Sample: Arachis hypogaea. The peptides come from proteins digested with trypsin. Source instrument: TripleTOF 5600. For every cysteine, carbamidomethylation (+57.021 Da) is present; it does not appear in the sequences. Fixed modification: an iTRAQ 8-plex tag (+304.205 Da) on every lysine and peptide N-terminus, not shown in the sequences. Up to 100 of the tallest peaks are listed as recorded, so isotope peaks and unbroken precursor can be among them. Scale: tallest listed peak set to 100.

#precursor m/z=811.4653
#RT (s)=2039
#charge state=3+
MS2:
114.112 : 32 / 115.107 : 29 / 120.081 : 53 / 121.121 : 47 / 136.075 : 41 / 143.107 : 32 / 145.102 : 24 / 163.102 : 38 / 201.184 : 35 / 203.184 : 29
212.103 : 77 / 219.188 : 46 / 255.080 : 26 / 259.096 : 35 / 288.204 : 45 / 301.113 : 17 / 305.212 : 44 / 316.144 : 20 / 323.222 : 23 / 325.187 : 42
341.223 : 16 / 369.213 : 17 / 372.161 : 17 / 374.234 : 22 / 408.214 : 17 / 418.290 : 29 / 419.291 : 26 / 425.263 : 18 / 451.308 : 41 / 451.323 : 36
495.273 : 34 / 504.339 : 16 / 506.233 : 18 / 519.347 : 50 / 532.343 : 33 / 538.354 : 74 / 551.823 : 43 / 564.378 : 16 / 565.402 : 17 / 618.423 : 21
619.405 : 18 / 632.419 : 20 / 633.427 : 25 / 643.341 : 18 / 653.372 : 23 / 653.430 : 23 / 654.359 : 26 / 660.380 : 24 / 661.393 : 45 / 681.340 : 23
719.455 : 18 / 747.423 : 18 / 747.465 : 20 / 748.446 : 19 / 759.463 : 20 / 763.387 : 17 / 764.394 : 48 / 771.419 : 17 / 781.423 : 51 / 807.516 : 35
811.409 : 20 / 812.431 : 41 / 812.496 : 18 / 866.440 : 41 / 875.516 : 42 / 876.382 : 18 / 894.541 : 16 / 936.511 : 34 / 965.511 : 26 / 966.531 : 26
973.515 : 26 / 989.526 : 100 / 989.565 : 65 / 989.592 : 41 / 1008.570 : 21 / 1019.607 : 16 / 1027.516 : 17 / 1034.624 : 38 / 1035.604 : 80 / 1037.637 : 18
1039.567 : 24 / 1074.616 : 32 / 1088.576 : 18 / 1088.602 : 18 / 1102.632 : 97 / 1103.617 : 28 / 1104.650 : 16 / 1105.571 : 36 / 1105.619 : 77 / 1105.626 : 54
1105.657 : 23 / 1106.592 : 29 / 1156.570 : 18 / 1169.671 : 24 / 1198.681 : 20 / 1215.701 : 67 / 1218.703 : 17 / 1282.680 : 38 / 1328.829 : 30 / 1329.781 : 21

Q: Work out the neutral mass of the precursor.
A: 2431.374 Da, i.e. (m/z − 1.00728) × 3.

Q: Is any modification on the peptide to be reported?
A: The answer is no.

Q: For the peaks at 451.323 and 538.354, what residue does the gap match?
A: Taking the difference yields 87.031, in agreement with serine (S), residue mass 87.032.

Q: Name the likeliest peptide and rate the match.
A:
#1 LTVEQNIIIPNIQNSK	0.99

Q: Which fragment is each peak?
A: 451.323: y1 | 538.354: y2 | 1104.650: y7 | 418.290: b1 | 519.347: b2 | 618.423: b3 | 747.465: b4 | 875.516: b5 | 989.565: b6 | 1102.632: b7 | 1215.701: b8 | 1328.829: b9 | 1198.681: b8-NH3 | 305.212: cleaved tag | 114.112: reporter ion | 115.107: reporter ion | 121.121: reporter ion

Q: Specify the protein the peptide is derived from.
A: Ferredoxin--nitrite reductase, chloroplastic (Ahy_A10g049385, A0A445B721), residues 429 to 444.

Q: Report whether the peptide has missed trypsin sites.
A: It has none.

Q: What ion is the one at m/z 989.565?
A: What appears at m/z 989.565 is b6, namely the first 6 residues (LTVEQN), charge 1+.